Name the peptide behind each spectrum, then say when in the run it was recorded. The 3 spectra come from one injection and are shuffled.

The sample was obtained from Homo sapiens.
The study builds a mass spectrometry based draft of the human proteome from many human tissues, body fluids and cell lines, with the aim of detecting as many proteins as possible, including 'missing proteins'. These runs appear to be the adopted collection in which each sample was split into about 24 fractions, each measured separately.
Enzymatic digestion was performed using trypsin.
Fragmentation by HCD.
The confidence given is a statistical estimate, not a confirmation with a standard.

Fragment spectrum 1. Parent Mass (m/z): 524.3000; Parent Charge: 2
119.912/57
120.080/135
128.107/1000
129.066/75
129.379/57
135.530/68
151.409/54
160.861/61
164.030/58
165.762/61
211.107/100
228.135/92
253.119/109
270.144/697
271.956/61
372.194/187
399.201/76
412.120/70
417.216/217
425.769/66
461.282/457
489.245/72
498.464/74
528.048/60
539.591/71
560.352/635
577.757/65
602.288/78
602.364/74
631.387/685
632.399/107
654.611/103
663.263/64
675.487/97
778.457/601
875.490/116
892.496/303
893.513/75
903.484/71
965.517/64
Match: [Acetyl]-LNFAVASRK - very high, 99%
Interpreted peaks: 461.28: y4; 560.35: y5; 631.39: y6; 778.46: y7; 892.50: y8; 270.14: b2; 417.22: b3; 253.12: b2-NH3; 399.20: b3-H2O; 128.11: a1; 120.08: imm(F)
Recorded at 38.5 min

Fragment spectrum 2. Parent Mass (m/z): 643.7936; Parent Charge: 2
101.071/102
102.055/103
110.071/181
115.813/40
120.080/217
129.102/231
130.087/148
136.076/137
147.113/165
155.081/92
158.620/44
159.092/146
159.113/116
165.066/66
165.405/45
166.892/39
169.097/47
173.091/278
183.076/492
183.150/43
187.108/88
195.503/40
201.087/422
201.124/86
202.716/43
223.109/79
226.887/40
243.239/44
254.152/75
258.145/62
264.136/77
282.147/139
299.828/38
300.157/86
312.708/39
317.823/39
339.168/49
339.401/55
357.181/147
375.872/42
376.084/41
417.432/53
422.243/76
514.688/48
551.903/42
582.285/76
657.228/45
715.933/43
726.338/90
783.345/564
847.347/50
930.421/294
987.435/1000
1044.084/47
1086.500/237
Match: [Acetyl]-ASVGFGGSC[Carbamidomethyl]FQK - very high, 99%
Interpreted peaks: 147.11: y1; 422.24: y3; 726.34: y6; 783.35: y7; 930.42: y8; 987.44: y9; 1086.50: y10; 201.09: b2; 300.16: b3; 357.18: b4; 129.10: y1-H2O; 130.09: y1-NH3; 258.15: y2-NH3; 183.08: b2-H2O; 282.15: b3-H2O; 339.17: b4-H2O; 847.35: b9-H2O; 173.09: a2; 159.11: int. SV-CO; 169.10: int. SV-H2O; 187.11: int. SV; 101.07: imm(Q); 120.08: imm(F)
Recorded at 35.1 min

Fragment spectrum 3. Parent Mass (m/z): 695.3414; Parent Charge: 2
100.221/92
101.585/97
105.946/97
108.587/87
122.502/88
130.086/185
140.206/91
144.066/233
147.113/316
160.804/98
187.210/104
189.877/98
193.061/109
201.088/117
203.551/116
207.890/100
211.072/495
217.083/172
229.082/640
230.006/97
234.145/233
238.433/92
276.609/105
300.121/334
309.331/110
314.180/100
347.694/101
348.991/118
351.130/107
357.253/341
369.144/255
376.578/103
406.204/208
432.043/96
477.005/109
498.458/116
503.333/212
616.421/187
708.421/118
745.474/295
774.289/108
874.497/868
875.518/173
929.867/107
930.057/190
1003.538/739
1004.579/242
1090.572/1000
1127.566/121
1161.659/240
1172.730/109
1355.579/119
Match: [Acetyl]-EGASEEEIRLSK - very high, 99%
Interpreted peaks: 147.11: y1; 234.15: y2; 503.33: y4; 616.42: y5; 874.50: y7; 1003.54: y8; 1090.57: y9; 229.08: b2; 300.12: b3; 774.29: b7; 130.09: y1-NH3; 211.07: b2-H2O; 369.14: b4-H2O; 144.07: a1; 201.09: a2; 217.08: int. SE
Recorded at 29.7 min